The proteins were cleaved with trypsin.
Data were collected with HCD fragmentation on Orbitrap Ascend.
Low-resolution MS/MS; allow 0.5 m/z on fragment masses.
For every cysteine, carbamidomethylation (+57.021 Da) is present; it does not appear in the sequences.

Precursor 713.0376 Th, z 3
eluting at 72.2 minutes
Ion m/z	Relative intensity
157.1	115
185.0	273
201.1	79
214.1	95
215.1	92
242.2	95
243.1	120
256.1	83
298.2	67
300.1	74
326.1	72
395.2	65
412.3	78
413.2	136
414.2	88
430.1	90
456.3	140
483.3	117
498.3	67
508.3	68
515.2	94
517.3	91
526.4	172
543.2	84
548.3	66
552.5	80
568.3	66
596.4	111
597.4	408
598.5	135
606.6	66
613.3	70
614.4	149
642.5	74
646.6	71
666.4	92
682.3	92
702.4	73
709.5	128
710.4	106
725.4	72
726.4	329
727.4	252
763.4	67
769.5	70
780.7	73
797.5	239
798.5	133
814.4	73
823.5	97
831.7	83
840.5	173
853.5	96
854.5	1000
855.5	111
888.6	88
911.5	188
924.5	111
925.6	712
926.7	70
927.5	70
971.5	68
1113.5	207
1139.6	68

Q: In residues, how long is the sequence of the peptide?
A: Residue count: 21.

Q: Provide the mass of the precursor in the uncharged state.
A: With 1.00728 as the proton mass, (m/z − 1.00728) × 3 = 2136.091 Da.

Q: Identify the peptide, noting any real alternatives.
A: ALINADELASDVAGAEALLDR[+10.0083]
Estimated probability: 99%

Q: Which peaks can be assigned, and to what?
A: 300.1 is y2+; 413.2 is y3+; 526.4 is y4+; 597.4 is y5+; 726.4 is y6+; 797.5 is y7+; 854.5 is y8+; 925.6 is y9+; 1139.6 is y11+; 298.2 is b3+; 412.3 is b4+; 483.3 is b5+; 242.2 is b5++; 840.5 is b8+; 911.5 is b9+; 456.3 is b9++; 1113.5 is b11+; 642.5 is b13++; 508.3 is y4-H2O+; 823.5 is b8-NH3+; 548.3 is b11-H2O++; 157.1 is a2+; 185.0 is y1+ or b2+; 709.5 is y6-NH3+ or b7-H2O+; 598.5 is y5+ 13C; 798.5 is y7+ 13C; 855.5 is y8+ 13C; 926.7 is y9+ 13C